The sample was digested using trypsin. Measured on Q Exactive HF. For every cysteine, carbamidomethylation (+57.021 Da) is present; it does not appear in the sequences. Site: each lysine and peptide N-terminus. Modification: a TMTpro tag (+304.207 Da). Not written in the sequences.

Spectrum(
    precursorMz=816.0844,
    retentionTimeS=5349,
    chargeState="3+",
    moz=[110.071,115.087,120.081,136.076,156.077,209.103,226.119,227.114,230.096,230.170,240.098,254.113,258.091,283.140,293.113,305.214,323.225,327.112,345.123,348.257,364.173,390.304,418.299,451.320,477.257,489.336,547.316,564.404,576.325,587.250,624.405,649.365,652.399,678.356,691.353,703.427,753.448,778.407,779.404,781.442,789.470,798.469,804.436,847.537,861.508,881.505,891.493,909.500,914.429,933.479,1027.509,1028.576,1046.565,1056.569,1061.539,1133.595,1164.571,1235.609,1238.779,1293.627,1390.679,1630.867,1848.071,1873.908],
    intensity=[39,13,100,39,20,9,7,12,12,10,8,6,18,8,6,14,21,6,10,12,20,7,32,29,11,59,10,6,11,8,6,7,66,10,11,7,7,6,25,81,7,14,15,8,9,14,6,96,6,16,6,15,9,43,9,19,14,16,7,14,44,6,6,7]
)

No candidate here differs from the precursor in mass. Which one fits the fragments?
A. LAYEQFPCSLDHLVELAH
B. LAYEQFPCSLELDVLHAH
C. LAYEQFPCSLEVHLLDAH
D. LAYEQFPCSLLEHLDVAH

Result: B, LAYEQFPCSLELDVLHAH.

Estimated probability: 0.99
Identified fragments:
120.081  imm. F
909.500  b5
781.442  b4
652.399  b3
489.336  b2
1390.679  y12
1056.569  b6
110.071  imm. H
136.076  imm. Y
418.299  b1
364.173  y3
156.077  y1
1133.595  y10
258.091  PC internal
933.479  y8
804.436  y7
1028.576  a6
305.214  cleaved tag
1293.627  y11
881.505  a5
227.114  y2
230.096  PC-CO internal
477.257  y4
691.353  y6
576.325  y5
345.123  PCS internal
209.103  y2-H2O
1046.565  y9
587.250  PCSLE internal
753.448  a4
390.304  a1
293.113  YE internal
327.112  PCS-H2O internal
624.405  a3
891.493  b5-H2O